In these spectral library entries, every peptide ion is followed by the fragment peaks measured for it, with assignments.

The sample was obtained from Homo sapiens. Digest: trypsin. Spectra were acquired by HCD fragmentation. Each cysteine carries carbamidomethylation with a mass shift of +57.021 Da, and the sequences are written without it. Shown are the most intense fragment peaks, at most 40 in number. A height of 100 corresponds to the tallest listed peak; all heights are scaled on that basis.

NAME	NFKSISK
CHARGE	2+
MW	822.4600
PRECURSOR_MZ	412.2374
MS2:
peak 120.081 / 57 = imm. F
peak 129.102 / 90 = y1-H2O
peak 130.086 / 23 = y1-NH3
peak 147.113 / 40 = y1
peak 155.617 / 7
peak 168.139 / 8
peak 175.087 / 10
peak 188.474 / 7
peak 198.124 / 8
peak 216.135 / 10 = y2-H2O
peak 217.097 / 22
peak 224.676 / 9
peak 228.401 / 8
peak 230.113 / 8
peak 232.061 / 17
peak 234.123 / 98 = a2
peak 234.145 / 58 = y2
peak 262.120 / 9 = b2
peak 295.012 / 40
peak 305.992 / 59
peak 309.013 / 9
peak 327.077 / 10
peak 344.872 / 8
peak 347.228 / 13 = y3
peak 355.217 / 9 = y6(2+)
peak 360.209 / 51
peak 373.186 / 12 = b3-NH3
peak 389.727 / 13
peak 394.715 / 11
peak 403.725 / 53 = p-NH3(2+)
peak 406.214 / 10
peak 434.265 / 65 = y4
peak 477.244 / 9 = b4
peak 544.342 / 16 = y5-H2O
peak 562.357 / 100 = y5
peak 651.182 / 13
peak 709.428 / 52 = y6
peak 851.429 / 13
Probability correct: 99%

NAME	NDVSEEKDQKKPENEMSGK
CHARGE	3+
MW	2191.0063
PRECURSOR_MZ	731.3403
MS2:
peak 184.071 / 15
peak 202.082 / 18 = a2
peak 216.097 / 6
peak 230.077 / 68 = b2
peak 272.171 / 13
peak 291.166 / 9 = y3
peak 329.144 / 31 = b3
peak 446.197 / 11 = y8(2+)
peak 510.245 / 10 = y9(2+)
peak 651.322 / 11 = b11(2+)
peak 651.818 / 11 = b11(2+) 13C
peak 654.984 / 27 = y17(3+)
peak 659.825 / 10
peak 675.319 / 14
peak 693.333 / 14
peak 695.834 / 11 = y12(2+)
peak 708.134 / 10
peak 719.401 / 24
peak 719.651 / 20
peak 721.827 / 6
peak 725.667 / 38 = p-NH3(3+)
peak 759.878 / 11 = y13(2+)
peak 814.366 / 13
peak 815.365 / 28
peak 816.375 / 33
peak 824.401 / 10 = y14(2+)
peak 845.398 / 6
peak 888.924 / 12 = y15(2+)
peak 891.385 / 100 = y8
peak 915.423 / 9
peak 916.418 / 18
peak 917.408 / 27
peak 923.429 / 11 = y16-H2O(2+)
peak 932.439 / 95 = y16(2+)
peak 973.480 / 14
peak 981.974 / 37 = y17(2+)
peak 1019.478 / 22 = y9
peak 1039.474 / 6
peak 1045.470 / 18
peak 1116.514 / 13
Probability correct: 99%